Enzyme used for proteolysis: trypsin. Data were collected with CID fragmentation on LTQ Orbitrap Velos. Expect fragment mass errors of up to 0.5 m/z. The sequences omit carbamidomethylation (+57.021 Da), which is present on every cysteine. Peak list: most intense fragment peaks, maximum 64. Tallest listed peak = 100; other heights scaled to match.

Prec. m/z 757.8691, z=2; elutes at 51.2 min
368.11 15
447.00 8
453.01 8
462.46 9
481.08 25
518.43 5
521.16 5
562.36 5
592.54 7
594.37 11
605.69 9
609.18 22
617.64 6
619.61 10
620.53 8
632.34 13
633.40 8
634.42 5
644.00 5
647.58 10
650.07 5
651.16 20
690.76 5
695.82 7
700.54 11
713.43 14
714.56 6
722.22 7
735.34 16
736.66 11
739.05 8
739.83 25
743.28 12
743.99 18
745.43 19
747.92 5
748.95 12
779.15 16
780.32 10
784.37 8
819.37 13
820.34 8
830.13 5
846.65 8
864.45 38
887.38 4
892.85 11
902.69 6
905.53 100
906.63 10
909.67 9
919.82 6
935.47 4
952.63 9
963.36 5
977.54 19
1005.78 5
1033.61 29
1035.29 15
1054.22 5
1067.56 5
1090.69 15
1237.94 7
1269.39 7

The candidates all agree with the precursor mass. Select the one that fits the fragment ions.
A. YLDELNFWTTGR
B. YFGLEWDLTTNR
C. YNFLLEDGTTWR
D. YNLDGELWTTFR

The answer is C.

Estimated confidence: 99%
Explained peaks: y7 at 864.45 | b5 at 651.16 | y8 at 977.54 | y6 at 735.34 | y9 at 1090.69 | precursor-18^2 at 748.95 | y10^2 at 619.61 | y3 at 462.46 | b8 at 952.63 | b4-17 at 521.16 | b8-17 at 935.47